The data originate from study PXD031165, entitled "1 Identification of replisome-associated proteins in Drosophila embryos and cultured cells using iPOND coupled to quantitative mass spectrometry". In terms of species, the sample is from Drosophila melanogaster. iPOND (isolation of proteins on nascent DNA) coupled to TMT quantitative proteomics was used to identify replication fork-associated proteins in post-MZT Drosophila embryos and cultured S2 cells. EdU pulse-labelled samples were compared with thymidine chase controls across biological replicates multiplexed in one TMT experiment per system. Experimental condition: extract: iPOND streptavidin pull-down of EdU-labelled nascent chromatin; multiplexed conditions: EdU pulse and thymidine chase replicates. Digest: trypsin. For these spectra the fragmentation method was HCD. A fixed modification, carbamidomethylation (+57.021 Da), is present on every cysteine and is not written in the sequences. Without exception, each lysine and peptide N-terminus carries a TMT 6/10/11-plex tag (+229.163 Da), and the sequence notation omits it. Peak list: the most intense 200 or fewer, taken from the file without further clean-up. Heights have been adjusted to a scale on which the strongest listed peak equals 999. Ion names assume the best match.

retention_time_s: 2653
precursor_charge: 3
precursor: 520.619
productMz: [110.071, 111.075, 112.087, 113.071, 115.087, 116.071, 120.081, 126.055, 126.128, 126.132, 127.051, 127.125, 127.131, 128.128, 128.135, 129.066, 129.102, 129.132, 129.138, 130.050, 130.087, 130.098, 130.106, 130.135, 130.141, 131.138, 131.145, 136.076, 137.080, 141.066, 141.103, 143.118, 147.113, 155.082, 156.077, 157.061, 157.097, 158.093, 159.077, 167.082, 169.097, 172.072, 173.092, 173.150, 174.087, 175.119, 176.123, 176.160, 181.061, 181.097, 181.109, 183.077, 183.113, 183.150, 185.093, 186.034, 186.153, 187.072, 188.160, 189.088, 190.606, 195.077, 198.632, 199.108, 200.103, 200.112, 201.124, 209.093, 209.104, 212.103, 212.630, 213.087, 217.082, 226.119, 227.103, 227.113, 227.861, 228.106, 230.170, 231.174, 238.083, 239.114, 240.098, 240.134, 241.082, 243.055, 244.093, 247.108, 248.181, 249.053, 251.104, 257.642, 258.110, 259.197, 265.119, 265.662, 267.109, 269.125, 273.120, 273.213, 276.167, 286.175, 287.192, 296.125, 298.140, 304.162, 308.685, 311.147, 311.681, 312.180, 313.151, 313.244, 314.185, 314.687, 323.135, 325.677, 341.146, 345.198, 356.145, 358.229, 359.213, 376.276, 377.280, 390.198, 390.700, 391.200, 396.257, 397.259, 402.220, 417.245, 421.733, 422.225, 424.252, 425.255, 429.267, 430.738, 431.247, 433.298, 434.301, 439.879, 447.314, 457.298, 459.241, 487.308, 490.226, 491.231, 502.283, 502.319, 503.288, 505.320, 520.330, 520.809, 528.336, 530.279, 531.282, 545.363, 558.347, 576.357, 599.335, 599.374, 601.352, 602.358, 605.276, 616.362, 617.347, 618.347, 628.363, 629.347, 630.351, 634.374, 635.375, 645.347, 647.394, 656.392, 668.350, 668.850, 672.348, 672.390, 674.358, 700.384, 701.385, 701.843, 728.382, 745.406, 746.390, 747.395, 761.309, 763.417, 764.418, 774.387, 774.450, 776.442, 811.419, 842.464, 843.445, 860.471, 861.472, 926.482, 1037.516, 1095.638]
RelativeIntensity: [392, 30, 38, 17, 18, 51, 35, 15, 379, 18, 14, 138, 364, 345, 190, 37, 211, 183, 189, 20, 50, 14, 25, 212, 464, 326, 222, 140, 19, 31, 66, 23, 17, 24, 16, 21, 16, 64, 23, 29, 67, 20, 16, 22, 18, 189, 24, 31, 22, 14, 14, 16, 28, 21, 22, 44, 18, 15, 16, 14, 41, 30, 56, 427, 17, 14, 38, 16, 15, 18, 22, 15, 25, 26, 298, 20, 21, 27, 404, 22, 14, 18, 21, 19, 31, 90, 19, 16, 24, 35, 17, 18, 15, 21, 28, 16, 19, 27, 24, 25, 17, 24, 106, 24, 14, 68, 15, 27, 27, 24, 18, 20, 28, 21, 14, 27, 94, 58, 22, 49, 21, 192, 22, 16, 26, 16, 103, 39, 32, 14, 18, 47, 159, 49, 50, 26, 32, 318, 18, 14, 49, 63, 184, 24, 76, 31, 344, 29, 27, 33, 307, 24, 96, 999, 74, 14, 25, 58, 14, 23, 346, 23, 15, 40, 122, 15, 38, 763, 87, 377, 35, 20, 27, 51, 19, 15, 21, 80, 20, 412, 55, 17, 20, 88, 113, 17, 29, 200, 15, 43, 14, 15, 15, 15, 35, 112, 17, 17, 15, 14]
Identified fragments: tag reporter = 126.128, tag reporter = 126.132, tag reporter = 127.125, tag reporter = 127.131, tag reporter = 128.128, tag reporter = 128.135, internal GA = 129.066, tag reporter = 129.132, tag reporter = 129.138, tag reporter = 130.135, tag reporter = 130.141, tag reporter = 131.138, tag reporter = 131.145, internal AP-CO = 141.103, internal AP = 169.097, internal PE-CO = 199.108, internal PE-CO M+1 = 200.112, internal PE-H2O = 209.093, internal PE = 227.103, internal PE M+1 = 228.106, whole tag = 230.170, whole tag M+1 = 231.174, internal EN = 244.093, internal APE = 298.140, y4-H2O^2 = 308.685, internal PEN-H2O = 323.135, internal PEN = 341.146, b1 = 345.198, y1 = 376.276, y1 M+1 = 377.280, b2 = 402.220, y6-H2O^2 = 421.733, y6-NH3^2 = 422.225, y6^2 = 430.738, a3 = 431.247, y2 = 433.298, y2 M+1 = 434.301, b3 = 459.241, a4 = 502.283, y3-H2O = 502.319, a4 M+1 = 503.288, b4 = 530.279, b4 M+1 = 531.282, a5 = 601.352, a5 M+1 = 602.358, y4-H2O = 616.362, y4-NH3 = 617.347, y4-NH3 M+1 = 618.347, b5 = 629.347, b5 M+1 = 630.351, y4 = 634.374, y4 M+1 = 635.375, a6 = 672.390, b6 = 700.384, b6 M+1 = 701.385, y5-H2O = 745.406, y5-NH3 = 746.390, y5-NH3 M+1 = 747.395, y5 = 763.417, y5 M+1 = 764.418, y6-H2O = 842.464, y6-NH3 = 843.445, y6 = 860.471, y6 M+1 = 861.472, b8 = 926.482
Best match: DGGAVAPENSGK
Match confidence: confident
Mods: only the fixed ones | Calculated monoisotopic mass: 1558.8357 Da | Explained intensity: 67% | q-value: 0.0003 | Taxon: Drosophila melanogaster | Stretches of unproven order: N9-S10